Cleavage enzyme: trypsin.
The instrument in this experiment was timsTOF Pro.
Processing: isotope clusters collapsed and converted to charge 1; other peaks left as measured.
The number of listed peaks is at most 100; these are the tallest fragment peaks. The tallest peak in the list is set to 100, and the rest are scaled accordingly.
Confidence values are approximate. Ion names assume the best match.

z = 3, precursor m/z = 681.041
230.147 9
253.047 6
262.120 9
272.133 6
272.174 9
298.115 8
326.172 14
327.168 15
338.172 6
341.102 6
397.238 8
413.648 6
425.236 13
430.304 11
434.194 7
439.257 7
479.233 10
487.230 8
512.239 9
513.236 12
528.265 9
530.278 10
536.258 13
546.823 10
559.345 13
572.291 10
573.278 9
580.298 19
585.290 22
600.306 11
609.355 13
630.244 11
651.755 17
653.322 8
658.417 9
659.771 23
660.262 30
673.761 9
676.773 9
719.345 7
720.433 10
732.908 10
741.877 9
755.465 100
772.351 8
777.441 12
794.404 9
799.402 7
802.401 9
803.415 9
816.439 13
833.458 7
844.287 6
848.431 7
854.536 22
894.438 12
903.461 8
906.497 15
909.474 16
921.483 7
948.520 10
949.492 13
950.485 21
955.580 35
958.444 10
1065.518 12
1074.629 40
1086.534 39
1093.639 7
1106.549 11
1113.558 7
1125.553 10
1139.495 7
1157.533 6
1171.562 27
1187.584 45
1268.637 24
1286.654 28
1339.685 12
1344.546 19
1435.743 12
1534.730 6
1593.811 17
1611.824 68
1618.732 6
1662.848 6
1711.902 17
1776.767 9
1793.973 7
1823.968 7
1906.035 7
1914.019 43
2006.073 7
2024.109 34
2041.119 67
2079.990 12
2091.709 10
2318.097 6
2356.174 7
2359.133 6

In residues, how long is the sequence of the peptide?
18 residues.

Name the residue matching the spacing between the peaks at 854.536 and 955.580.
A difference of 101.044 is observed; it matches threonine (T), residue mass 101.048.

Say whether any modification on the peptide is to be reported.
No reportable modification.

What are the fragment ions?
755.465 -> y7, 1611.824 -> b14, 2041.119 -> precursor, 1187.584 -> b10, 1074.629 -> y10-H2O, 1086.534 -> b9, 955.580 -> y9, 1286.654 -> b11, 1268.637 -> b11-H2O, 854.536 -> y8, 585.290 -> b10-H2O++, 1593.811 -> b14-H2O, 906.497 -> y16++, 326.172 -> internal PVE, 559.345 -> y5, 949.492 -> b8, 425.236 -> internal VPVE, 430.304 -> y4, 546.823 -> y10++, 732.908 -> y13-NH3++, 802.401 -> b7, 658.417 -> y6, 230.147 -> b2, 1793.973 -> y16-H2O, 1823.968 -> b16, 921.483 -> a8, 272.133 -> b5-NH3++

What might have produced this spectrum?
KTMQALEFHTVPVEVLAK
Reliability: confident

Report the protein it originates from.
Galectin-3-binding protein (Lgals3bp, Q07797), residues 376 to 393.